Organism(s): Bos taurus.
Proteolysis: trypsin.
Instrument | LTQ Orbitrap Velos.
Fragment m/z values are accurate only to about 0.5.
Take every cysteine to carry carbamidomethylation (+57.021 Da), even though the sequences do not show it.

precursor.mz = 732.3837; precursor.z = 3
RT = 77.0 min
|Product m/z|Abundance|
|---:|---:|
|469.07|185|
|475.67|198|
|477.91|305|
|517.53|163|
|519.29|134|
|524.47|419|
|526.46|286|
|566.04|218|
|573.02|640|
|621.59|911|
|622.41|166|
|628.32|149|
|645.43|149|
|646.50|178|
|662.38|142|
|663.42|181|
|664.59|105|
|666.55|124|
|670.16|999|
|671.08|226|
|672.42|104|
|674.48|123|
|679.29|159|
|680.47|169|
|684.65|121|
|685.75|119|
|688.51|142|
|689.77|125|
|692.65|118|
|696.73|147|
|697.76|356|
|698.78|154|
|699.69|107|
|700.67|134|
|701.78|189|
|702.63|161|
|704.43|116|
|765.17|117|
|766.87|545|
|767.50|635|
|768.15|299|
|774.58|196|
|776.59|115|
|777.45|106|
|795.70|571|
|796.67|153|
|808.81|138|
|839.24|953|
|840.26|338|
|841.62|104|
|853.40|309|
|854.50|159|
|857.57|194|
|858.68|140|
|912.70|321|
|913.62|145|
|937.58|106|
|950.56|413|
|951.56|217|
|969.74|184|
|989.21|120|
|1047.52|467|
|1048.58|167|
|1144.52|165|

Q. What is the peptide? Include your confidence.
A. SGLNFSGPPPPPPPPPHFLSR
Confidence: 0.99

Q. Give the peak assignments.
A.
477.91  b10++
519.29  b5
524.47  y9++
526.46  b11++
573.02  y10++
621.59  y11++
670.16  y12++
766.87  y14++
795.70  y15++
839.24  y16++
853.40  y7
854.50  y7 isotope
857.57  b9
912.70  y17++
950.56  y8
951.56  y8 isotope
969.74  y18++
1047.52  y9
1048.58  y9 isotope
1144.52  y10

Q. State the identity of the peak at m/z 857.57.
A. What appears at m/z 857.57 is b9, namely the first 9 residues (SGLNFSGPP), charge 1+.

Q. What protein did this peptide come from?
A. Survival motor neuron protein (SMN1, O18870), residues 205 to 225; number of other genes with the same peptide: 2.

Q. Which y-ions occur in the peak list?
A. y7, y8, y9, y10, y11, y12, y14, y15, y16, y17 and y18.